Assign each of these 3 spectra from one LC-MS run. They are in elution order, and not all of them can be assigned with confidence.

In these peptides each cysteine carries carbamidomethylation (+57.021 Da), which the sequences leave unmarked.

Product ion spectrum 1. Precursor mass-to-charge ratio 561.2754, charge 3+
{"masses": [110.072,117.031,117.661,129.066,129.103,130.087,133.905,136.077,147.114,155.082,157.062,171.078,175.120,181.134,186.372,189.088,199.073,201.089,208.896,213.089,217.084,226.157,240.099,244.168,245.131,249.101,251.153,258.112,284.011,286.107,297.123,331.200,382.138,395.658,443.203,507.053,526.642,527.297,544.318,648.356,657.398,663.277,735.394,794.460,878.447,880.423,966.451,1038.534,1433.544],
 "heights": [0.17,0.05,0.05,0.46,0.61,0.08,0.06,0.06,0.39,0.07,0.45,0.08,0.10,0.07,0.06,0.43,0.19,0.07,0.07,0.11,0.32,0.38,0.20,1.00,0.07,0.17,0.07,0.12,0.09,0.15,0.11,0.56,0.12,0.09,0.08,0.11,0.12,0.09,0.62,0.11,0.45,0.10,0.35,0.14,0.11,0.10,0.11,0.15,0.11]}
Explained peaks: 147.114 y1, 244.168 y2, 331.200 y3, 544.318 y5, 657.398 y6, 794.460 y7, 1038.534 y9, 217.084 b2, 129.103 y1-H2O, 130.087 y1-NH3, 226.157 y2-H2O, 199.073 b2-H2O, 189.088 a2, 240.099 internal-EQ-H2O, 251.153 internal-HI, 258.112 internal-EQ, 382.138 internal-DEH, 110.072 Imm-H
Candidate sequences:
1. [Acetyl]-SSEQGLDEHINVSPK: 99%
Precursor error: +5.3 ppm
Matched intensity: 61%
From protein: Sciellin (SCEL, O95171)
Taxon: Homo sapiens

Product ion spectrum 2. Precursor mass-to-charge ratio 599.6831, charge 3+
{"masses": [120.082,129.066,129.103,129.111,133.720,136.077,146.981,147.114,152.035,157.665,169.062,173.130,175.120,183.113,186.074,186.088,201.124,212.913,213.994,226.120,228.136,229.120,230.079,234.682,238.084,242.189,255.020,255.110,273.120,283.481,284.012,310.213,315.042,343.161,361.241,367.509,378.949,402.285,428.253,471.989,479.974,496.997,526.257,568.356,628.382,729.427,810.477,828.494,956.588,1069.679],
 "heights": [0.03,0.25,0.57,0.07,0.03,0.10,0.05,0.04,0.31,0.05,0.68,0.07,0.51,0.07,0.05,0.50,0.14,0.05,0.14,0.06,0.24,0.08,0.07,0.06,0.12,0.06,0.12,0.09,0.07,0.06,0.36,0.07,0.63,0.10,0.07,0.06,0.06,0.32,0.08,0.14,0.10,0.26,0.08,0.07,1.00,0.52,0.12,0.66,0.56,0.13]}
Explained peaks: 175.120 y1, 402.285 y3, 628.382 y5, 729.427 y6, 828.494 y7, 956.588 y8, 1069.679 y9, 186.088 b2, 273.120 b3, 810.477 y7-H2O, 169.062 b2-NH3, 255.110 b3-H2O, 173.130 internal-SL-CO, 183.113 internal-SL-H2O, 201.124 internal-SL, 228.136 internal-NL, 229.120 internal-LD, 230.079 internal-DN, 242.189 internal-IK, 343.161 internal-LDN
Candidate sequences:
1. GQSLDNLIKVTPEVKR: 99%
Precursor error: +6.6 ppm
Matched intensity: 59%
From protein: Sciellin (SCEL, O95171)
Taxon: Homo sapiens

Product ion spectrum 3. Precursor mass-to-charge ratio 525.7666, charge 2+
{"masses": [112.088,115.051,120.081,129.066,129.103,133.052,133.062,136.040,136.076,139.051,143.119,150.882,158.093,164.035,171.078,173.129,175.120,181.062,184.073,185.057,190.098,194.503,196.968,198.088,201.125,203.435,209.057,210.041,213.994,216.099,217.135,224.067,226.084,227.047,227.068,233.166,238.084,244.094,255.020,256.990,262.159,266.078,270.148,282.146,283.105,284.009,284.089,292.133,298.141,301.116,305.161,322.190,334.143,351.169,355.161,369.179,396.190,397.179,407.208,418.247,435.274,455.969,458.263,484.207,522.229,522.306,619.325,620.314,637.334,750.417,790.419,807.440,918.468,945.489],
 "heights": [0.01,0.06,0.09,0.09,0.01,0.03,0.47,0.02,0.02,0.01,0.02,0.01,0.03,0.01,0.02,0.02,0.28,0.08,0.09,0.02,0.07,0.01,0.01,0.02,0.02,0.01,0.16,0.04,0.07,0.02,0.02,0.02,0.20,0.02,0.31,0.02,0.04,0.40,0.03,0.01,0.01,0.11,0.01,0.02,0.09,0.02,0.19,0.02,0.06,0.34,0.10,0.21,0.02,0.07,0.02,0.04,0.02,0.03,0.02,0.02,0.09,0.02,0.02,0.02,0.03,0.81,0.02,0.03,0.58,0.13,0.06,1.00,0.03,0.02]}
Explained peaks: 175.120 y1, 322.190 y2, 435.274 y3, 522.306 y4, 637.334 y5, 750.417 y6, 807.440 y7, 244.094 b2, 301.116 b3, 158.093 y1-NH3, 305.161 y2-NH3, 418.247 y3-NH3, 619.325 y5-H2O, 790.419 y7-NH3, 918.468 y8-NH3, 226.084 b2-H2O, 227.068 b2-NH3, 283.105 b3-H2O, 284.089 b3-NH3, 396.190 b4-H2O, 216.099 a2, 173.129 internal-SL-CO, 201.125 internal-SL, 112.088 Imm-R-NH3, 120.081 Imm-F
Candidate sequences:
1. N[Deamidated]QGLDSLFR: 70%
2. NQ[Deamidated]GLDSLFR: 30%
Too few site-determining ions to place the modification firmly.
From protein: Sciellin (SCEL, O95171)
Taxon: Homo sapiens

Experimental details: The sample analysed here came from Homo sapiens. Enzyme: trypsin. Peptide fragmentation: HCD.